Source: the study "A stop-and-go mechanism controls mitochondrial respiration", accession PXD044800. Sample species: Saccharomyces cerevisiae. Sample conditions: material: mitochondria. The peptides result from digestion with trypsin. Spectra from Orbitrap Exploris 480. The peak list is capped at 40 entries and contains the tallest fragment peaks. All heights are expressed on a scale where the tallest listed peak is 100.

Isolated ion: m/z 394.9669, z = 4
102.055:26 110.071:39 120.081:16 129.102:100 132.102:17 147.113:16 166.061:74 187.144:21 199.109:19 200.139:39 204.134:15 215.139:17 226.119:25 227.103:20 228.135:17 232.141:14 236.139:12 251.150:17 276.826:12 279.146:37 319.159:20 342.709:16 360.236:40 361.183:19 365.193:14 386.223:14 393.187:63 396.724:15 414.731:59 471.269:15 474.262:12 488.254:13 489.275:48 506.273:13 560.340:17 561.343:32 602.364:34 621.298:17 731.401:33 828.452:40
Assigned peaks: {"102.06": "E immonium", "110.07": "H immonium", "129.10": "y1-H2O+", "147.11": "y1+", "166.06": "b1+", "199.11": "PE-CO internal", "200.14": "IN-CO internal", "227.10": "PE internal", "228.14": "IN internal", "236.14": "y4-H2O++", "251.15": "a2+", "276.83": "y7+++", "279.15": "b2+", "360.24": "y3+", "365.19": "a3+", "393.19": "b3+", "414.73": "y7++", "471.27": "y12+++", "488.25": "b8++", "489.28": "y4+", "506.27": "b4+", "602.36": "y5+", "621.30": "b5+", "731.40": "y6+", "828.45": "y7+"}
Candidates:
* (+27.99)-HINIDKPELEGRK (0.80)
* other (0.20)